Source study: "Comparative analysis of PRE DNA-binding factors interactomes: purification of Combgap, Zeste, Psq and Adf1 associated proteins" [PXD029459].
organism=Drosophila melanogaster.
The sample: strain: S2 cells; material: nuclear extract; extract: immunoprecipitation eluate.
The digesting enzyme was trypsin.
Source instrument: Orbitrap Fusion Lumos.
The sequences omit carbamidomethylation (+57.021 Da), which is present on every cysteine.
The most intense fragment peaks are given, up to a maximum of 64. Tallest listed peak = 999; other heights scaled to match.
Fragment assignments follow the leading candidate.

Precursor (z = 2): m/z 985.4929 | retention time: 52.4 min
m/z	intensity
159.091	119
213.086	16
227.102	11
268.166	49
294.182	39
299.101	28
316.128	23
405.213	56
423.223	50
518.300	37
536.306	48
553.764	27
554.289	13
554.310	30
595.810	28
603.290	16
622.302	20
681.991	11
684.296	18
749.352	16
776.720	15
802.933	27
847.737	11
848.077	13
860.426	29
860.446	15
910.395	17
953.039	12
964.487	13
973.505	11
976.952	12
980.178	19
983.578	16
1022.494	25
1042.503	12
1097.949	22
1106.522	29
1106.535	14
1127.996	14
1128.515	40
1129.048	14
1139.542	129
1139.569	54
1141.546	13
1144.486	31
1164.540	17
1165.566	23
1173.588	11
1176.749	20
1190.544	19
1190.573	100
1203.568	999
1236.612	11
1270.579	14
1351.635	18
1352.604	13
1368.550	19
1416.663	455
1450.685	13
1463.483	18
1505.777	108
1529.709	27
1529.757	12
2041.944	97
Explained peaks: 964.487 y9, 1190.573 y11 +PE, 1416.663 y13 +PE, 1529.757 y14 +L, 227.102 b2 +EP, 554.310 b5 +LTL, 423.223 b4-H2O, 536.306 b5-H2O
Ranked matches:
- EPLTLPEPEGSVVTMNEK (0.90)
Theoretical neutral mass: 1968.9714 Da
Precursor error: -0.1 ppm
Intensity explained: 22%